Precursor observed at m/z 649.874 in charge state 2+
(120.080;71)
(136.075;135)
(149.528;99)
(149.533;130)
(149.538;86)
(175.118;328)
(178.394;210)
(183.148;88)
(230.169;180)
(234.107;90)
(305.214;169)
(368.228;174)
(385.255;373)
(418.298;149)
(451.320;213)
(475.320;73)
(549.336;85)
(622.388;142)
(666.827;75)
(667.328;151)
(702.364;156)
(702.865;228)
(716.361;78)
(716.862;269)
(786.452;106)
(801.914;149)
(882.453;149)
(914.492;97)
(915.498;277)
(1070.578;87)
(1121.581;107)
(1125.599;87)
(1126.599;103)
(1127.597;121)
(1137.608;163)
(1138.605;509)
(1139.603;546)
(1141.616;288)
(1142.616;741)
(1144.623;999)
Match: (tmtpro)-LGFYEPIR (98%)
Mods: a TMTpro tag on the N-terminus | Source protein: Mitochondrial oxaloacetate transport protein (OAC1, P32332) | Protein positions: 102-109 | Organism: Saccharomyces cerevisiae | Neutral mass: 1297.733 Da
Annotated peaks:
| m/z | ion |
|---|---|
| 175.12 | y1 |
| 385.26 | y3 |
| 418.30 | b1 |
| 475.32 | b2 |
| 622.39 | b3 |
| 914.49 | b5 |
| 368.23 | y3-NH3 |
| 120.08 | imm(F) |
| 136.08 | imm(Y) |
| 305.21 | intact tag |

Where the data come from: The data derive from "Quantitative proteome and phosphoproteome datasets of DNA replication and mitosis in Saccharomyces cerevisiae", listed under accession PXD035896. This one is from Saccharomyces cerevisiae. The sample: strain: W303; material: cells; genotype: wild type; medium: YEPD (yeast extract, peptone, glucose); method: TMT isobaric labelling. Digest: trypsin. Dissociation method: HCD.